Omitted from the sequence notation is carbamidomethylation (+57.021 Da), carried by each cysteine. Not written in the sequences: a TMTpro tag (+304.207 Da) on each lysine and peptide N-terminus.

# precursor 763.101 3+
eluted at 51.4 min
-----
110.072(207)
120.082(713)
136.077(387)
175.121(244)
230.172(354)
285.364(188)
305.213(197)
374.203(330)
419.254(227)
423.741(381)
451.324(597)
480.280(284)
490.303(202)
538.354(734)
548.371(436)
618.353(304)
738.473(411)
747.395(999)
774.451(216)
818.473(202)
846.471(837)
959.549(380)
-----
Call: NAQEVLASDGFLSLSK [99%]
Modified residues: only the fixed ones; Elemental formula: C89[13C]14H169N21[15N]4O32; Theoretical neutral mass: 2286.2717 Da; Explained intensity: 66%; Cleavages seen: 9 of 15
Matched peaks:
m/z 120.082: immonium F
m/z 305.213: whole tag
m/z 419.254: b1
m/z 451.324: y1
m/z 490.303: b2
m/z 538.354: y2
m/z 618.353: b3
m/z 738.473: y4
m/z 747.395: b4
m/z 818.473: a5
m/z 846.471: b5
m/z 959.549: b6

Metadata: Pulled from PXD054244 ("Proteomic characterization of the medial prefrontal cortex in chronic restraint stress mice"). Origin (species): Mus musculus. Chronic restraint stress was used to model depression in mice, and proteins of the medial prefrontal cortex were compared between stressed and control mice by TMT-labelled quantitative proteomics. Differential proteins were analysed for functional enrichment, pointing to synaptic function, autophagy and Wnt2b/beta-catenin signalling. Experimental condition: material: medial prefrontal cortex. Proteins were proteolysed with trypsin. What were the spectra measured on? Orbitrap Fusion Lumos.